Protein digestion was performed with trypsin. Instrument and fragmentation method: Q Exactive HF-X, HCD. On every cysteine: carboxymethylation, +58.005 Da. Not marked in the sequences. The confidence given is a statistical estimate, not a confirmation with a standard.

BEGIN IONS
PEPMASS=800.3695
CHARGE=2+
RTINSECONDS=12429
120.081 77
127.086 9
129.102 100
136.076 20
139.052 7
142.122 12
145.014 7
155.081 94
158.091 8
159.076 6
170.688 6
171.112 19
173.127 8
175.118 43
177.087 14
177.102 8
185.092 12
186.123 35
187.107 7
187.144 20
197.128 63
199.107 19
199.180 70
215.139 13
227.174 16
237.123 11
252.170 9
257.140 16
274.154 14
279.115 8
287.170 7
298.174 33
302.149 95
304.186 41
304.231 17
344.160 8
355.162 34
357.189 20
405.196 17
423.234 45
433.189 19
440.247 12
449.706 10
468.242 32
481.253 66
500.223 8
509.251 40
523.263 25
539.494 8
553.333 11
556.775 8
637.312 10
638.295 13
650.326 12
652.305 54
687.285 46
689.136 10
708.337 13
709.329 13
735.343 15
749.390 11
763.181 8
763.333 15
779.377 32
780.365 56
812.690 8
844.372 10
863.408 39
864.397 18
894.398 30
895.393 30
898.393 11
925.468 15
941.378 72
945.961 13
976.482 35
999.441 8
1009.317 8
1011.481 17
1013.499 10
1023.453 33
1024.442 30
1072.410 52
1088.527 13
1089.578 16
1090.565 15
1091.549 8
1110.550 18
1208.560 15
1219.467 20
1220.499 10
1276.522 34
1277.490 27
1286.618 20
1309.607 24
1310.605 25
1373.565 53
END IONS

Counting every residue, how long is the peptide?
Residues: 14.

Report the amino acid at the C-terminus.
R, that is, arginine.

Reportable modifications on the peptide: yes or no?
None to report.

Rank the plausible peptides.
IIPGFMCQGGDFTR 99%

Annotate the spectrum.
immonium F = 120.081 | y1-NH3 = 158.091 | y1 = 175.118 | a2 = 199.180 | b2 = 227.174 | internal PGF = 302.149 | y3 = 423.234 | internal PGFM = 433.189 | y6 = 652.305 | y12²⁺ = 687.285 | y7-NH3 = 763.333 | y7 = 780.365 | y8 = 941.378 | y9 = 1072.410 | y11 = 1276.522 | y12 = 1373.565

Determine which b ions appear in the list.
b2.

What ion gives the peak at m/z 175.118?
The ion at m/z 175.118 is y1, corresponding to the last residue (R), charge 1+.

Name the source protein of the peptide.
Peptidyl-prolyl cis-trans isomerase A (Ppia, P17742, Mus musculus), residues 56 to 69 (shared; other genes: 7).

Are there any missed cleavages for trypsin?
The peptide contains none.